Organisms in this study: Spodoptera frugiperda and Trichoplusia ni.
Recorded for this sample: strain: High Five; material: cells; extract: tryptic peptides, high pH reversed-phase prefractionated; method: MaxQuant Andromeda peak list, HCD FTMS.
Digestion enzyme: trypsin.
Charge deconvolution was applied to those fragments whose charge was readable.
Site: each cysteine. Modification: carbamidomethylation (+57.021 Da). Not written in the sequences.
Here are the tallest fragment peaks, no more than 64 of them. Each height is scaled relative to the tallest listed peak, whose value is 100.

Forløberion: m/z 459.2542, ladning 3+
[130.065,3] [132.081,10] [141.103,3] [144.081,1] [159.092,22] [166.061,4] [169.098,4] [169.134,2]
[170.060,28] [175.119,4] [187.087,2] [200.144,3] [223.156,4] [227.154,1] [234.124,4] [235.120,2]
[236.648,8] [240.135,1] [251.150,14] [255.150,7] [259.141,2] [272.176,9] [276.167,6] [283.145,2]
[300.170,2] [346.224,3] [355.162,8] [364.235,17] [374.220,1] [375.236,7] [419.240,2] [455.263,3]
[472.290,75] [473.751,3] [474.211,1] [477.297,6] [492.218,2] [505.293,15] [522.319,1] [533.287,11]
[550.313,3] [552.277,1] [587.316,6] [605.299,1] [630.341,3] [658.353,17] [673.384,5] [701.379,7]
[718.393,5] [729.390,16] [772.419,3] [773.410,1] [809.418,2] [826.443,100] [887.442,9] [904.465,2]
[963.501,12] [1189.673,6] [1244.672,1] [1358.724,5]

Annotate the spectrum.
m/z 175.119: y_1
m/z 276.167: y_2
m/z 375.236: y_3
m/z 472.290: y_4
m/z 236.648: y_4++
m/z 587.316: y_5
m/z 658.353: y_6
m/z 729.390: y_7
m/z 826.443: y_8
m/z 963.501: y_9
m/z 1189.673: y_11
m/z 300.170: b_2
m/z 550.313: b_4
m/z 904.465: b_8
m/z 259.141: y_2-NH3
m/z 455.263: y_4-NH3
m/z 809.418: y_8-NH3
m/z 272.176: a_2
m/z 522.319: a_4
m/z 141.103: internal PA-CO
m/z 169.098: internal PA
m/z 223.156: internal LH-CO
m/z 235.120: internal HP
m/z 240.135: internal PAA
m/z 251.150: internal LH
m/z 355.162: internal PAAD
m/z 364.235: internal LLH
m/z 419.240: internal LHPA
m/z 159.092: W immonium

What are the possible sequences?
1. WLLHPAADPVTR: firm, 99%

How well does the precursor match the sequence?
Theoretical m/z 459.2542; mass error 0.0 ppm.

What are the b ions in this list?
b2, b4 and b8.